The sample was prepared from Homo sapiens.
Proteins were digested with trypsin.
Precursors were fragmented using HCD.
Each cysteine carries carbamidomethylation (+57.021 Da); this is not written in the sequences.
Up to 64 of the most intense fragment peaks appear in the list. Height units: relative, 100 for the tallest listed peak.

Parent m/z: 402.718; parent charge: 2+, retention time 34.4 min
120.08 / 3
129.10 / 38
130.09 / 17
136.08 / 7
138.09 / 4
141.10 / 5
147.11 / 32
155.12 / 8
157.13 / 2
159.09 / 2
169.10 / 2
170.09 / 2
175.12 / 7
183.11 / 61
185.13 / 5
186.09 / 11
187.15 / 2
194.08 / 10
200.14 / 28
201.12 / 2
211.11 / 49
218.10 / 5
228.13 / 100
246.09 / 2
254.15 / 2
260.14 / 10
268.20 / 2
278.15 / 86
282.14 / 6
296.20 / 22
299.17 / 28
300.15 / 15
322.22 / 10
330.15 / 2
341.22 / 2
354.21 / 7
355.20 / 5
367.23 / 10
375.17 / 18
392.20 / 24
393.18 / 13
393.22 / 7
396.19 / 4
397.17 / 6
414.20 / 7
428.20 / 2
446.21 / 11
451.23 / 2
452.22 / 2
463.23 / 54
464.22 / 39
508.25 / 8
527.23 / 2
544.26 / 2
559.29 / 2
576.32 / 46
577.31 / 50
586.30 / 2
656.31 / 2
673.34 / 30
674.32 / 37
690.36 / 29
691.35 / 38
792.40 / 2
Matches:
- LNIAN(deam)MK: 99%
PTMs: deamidation on N5
Elemental formula: C34H61N9O11S
Protein match: Adaptin ear-binding coat-associated protein 2 (NECAP2, Q9NVZ3)
Ions assigned: 228.13 [b2], 278.15 [y2], 577.31 [y5], 211.11 [b2-NH3], 464.22 [y4], 691.35 [y6], 129.10 [y1-H2O], 674.32 [y6-NH3], 147.11 [y1], 200.14 [a2], 299.17 [internal-NIA], 375.17 [y3-H2O], 130.09 [y1-NH3], 300.15 [internal-IAN(deam)], 393.18 [y3], 446.21 [y4-H2O], 260.14 [y2-H2O], 414.20 [internal-NIAN(deam)], 185.13 [internal-IA], 157.13 [internal-IA-CO], 341.22 [b3]